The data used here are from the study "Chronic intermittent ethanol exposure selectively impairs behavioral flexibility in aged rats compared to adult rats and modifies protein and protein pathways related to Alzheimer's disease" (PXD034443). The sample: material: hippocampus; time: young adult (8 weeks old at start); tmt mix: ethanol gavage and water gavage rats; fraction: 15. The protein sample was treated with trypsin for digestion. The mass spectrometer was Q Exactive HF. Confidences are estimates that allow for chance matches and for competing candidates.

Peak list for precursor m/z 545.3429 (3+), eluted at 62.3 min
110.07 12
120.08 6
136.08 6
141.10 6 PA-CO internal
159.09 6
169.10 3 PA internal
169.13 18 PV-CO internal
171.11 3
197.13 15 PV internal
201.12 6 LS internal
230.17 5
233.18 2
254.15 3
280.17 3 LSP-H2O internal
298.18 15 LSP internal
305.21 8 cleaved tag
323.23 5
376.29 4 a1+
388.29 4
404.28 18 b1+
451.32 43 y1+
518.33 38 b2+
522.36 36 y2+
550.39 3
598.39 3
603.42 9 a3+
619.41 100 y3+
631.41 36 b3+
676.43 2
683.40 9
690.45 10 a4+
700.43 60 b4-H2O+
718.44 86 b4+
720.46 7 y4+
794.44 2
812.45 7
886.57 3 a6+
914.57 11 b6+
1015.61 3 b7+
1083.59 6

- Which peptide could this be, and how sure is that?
  1. (tmtpro)-VNLSPVTPAK(tmtpro), confident

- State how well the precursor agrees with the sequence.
  m/z calculated: 545.3426. Resulting error: +0.5 ppm.

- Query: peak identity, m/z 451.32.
  The m/z 451.32 peak is y1+, meaning the last residue (K), charge 1+.

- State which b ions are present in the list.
  b1, b2, b3, b4, b6 and b7.

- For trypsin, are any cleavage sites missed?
  The peptide contains none.